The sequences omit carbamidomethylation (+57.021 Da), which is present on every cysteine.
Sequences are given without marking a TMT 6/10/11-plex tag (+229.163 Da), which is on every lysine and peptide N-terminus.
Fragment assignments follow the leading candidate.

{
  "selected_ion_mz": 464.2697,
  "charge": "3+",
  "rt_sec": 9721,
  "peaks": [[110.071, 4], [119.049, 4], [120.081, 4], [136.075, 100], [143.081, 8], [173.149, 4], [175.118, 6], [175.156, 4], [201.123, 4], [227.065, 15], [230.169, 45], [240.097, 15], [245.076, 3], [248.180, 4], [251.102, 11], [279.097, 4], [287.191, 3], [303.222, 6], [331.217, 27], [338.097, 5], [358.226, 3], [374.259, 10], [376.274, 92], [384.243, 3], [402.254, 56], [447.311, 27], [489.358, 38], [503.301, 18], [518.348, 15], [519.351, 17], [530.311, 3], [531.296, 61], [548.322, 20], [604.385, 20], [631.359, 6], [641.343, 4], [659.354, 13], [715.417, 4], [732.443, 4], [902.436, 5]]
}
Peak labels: 230.169 -> cleaved tag; 303.222 -> a1; 331.217 -> b1; 374.259 -> a2; 376.274 -> y1; 384.243 -> b2-H2O; 402.254 -> b2; 489.358 -> y2; 503.301 -> a3; 531.296 -> b3; 604.385 -> y3; 631.359 -> a4; 641.343 -> b4-H2O; 659.354 -> b4; 715.417 -> y4-NH3; 732.443 -> y4; 902.436 -> b6
Top hit: TAEQQDLK
Confidence: 0.99
PTMs: only the fixed ones
Formula: C54[13C]8H105N13[15N]2O20
Calculated mass: 1389.7869 Da
Precursor error: +0.2 ppm
Explained intensity: 59%
Backbone bonds with an ion: 7 of 7

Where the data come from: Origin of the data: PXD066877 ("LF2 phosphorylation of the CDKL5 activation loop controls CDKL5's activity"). Source species: Chlamydomonas reinhardtii. Sample details: method: TMT 6-plex, Q Exactive Plus. The peptides come from proteins digested with trypsin. Frag. method: HCD.